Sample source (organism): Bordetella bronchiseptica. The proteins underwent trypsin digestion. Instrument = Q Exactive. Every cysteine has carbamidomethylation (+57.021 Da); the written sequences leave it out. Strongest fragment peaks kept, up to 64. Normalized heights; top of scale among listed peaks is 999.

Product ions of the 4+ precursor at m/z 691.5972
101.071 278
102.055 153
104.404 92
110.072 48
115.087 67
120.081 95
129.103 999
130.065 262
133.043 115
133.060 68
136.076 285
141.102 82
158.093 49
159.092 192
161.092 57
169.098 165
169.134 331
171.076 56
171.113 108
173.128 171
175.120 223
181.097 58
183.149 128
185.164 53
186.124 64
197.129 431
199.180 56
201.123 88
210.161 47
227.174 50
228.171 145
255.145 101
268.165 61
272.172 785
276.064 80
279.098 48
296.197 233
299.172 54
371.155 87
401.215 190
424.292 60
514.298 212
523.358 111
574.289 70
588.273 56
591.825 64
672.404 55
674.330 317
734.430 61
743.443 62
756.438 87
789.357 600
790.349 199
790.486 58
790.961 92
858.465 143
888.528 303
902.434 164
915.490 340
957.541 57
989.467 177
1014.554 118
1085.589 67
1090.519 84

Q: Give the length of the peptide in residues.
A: The peptide has 24 residues.

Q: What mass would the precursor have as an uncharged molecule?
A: Result 2762.360 Da; calc: (m/z − 1.00728) × 4.

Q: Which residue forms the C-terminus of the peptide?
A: R (arginine).

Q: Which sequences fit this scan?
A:
1) KVPVVYDGVGKDTWETSLDCIEPR (99%)

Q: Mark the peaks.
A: y(2) (272.172), y(6) (789.357), y(5) (674.330), immonium Y (136.076), internal VPV (296.197), y(1) (175.120), y(4) (514.298), immonium W (159.092), y(3) (401.215), y(8) (989.467), y(7) (902.434), immonium E (102.055), b(2) (228.171), b(8) (858.465), b(10) (1014.554), immonium C(cam) (133.043), b(5) (523.358), y(2)-NH3 (255.145), y(9) (1090.519), internal PVVYD (574.289), b(4) (424.292), b(9) (957.541), y(1)-NH3 (158.093), b(2)-H2O (210.161)

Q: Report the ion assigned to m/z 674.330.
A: The signal at m/z 674.330 corresponds to y(5), namely the last 5 residues (CIEPR), charge 1+.

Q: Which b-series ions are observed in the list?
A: b2, b4, b5, b8, b9 and b10.